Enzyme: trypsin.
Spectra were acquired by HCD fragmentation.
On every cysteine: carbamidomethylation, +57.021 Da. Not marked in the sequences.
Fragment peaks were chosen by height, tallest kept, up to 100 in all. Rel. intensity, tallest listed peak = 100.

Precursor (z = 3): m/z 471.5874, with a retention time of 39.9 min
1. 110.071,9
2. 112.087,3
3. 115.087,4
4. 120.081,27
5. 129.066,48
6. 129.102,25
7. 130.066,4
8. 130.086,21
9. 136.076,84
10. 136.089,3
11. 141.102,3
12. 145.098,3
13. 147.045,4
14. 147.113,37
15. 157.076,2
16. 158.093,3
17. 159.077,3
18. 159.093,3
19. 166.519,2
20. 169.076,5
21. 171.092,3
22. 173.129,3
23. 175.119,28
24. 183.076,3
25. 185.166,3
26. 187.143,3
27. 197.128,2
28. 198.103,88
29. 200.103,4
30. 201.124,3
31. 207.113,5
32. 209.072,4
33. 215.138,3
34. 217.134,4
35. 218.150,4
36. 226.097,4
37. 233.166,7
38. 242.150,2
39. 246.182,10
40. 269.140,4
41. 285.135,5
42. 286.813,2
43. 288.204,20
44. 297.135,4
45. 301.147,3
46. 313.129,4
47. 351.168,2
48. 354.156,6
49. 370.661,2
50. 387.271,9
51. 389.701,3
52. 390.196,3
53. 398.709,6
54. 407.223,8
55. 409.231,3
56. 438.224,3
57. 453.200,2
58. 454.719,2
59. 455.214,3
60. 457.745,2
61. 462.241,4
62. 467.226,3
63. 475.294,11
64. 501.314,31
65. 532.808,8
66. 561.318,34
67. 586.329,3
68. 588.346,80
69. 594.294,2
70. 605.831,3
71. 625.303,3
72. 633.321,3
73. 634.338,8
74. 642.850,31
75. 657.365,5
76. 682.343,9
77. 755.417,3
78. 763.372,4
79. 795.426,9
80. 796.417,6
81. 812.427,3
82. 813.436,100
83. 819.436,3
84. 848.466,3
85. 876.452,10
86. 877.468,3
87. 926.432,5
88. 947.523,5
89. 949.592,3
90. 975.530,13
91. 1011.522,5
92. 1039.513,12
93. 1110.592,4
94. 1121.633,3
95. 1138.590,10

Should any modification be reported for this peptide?
No modification to report.

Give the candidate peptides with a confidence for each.
1) GAYGDGYRLTLVK | 99%

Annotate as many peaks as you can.
112.087 → immonium R-NH3
129.066 → b2+
129.102 → y1-H2O+
130.086 → y1-NH3+
136.076 → immonium Y
147.113 → y1+
246.182 → y2+
475.294 → y8++
532.808 → y9++
561.318 → y10++
634.338 → y11-NH3++
642.850 → y11++
1121.633 → y10+

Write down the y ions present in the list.
y1, y2, y8, y9, y10 and y11.

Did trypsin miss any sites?
After R8; 1 in total.

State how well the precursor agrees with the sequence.
The m/z should be 471.5893 in theory, so the error is -4.0 ppm.

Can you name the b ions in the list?
b2.